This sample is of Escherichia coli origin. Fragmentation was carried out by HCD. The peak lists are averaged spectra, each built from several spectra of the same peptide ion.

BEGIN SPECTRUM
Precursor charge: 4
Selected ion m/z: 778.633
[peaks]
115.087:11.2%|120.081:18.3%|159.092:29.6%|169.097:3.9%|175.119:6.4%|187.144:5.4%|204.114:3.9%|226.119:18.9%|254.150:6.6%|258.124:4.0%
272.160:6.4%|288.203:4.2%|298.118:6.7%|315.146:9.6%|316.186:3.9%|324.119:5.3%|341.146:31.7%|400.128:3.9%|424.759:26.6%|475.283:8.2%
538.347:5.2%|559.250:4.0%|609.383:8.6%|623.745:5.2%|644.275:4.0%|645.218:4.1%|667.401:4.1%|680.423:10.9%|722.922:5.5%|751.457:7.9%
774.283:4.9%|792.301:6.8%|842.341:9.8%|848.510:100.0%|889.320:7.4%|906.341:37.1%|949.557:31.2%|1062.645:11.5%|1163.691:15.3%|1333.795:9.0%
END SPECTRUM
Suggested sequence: DM[Oxidation]HSGTFNPQDFAWQGLTLTPAAAIHIR (0.99)
Modifications: oxidation on M2
Theoretical neutral mass: 3110.5032 Da
Cleavages seen: 15 of 27
Protein's organism: Escherichia coli
Order taken from the database: D1-H3, S4-F7, P9-D11, F12-Q15, G16-L17, I25-H26
Peak assignments:
175.119: y1
288.203: y2
538.347: y4
609.383: y5
680.423: y6
751.457: y7
848.510: y8
424.759: y8²⁺
949.557: y9
475.283: y9²⁺
1062.645: y10
1163.691: y11
1333.795: y13
667.401: y13²⁺
400.128: b3
792.301: b7
906.341: b8
623.745: b11²⁺
722.922: y14-NH3²⁺
774.283: b7-H2O
842.341: b8-CH4SO
889.320: b8-NH3
169.097: internal PA
226.119: internal PQ
254.150: internal GLT-H2O
258.124: internal AW
272.160: internal GLT
315.146: internal WQ
316.186: internal TLT
341.146: internal PQD
559.250: internal PQDFA
120.081: imm(F)
159.092: imm(W)